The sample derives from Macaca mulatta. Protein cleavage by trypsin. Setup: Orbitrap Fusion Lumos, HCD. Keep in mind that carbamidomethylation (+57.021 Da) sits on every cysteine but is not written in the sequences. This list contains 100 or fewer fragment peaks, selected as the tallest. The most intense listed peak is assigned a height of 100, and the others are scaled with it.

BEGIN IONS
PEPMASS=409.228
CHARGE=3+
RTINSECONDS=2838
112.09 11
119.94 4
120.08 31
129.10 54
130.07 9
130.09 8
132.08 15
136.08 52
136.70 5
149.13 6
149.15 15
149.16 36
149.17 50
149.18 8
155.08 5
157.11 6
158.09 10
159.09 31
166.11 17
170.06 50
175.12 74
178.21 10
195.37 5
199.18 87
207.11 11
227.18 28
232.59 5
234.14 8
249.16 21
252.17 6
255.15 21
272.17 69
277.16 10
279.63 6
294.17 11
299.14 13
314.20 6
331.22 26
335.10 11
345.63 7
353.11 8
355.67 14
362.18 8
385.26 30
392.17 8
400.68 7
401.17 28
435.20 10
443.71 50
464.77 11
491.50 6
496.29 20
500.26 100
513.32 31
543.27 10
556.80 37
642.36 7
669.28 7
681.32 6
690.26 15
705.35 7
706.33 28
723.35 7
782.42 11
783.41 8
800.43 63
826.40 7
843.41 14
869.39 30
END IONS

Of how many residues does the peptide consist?
9 residues in total.

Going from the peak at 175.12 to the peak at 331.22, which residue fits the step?
Measured gap 156.10 versus residue mass 156.10: a match to arginine (R).

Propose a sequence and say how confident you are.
{"LLIYYNDRR": 0.99}

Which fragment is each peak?
175.12,y1 +R
331.22,y2 +R
166.11,y2²⁺
723.35,y5 +YND
362.18,y5²⁺
443.71,y6²⁺ +Y
500.26,y7²⁺ +I
556.80,y8²⁺ +L
227.18,b2 +LL
157.11,y1-H2O
158.09,y1-NH3
543.27,y4-NH3
705.35,y5-H2O
706.33,y5-NH3
869.39,y6-NH3
435.20,y6-NH3²⁺
199.18,a2
249.16,internal IY-CO
277.16,internal IY
112.09,imm. R-NH3
136.08,imm. Y
Apparently also in the isolation window: WLKGTEQLPR (3+, m/z 409.90): y2 272.17, y3 385.26, y4 513.32, y5 642.36, y7 800.43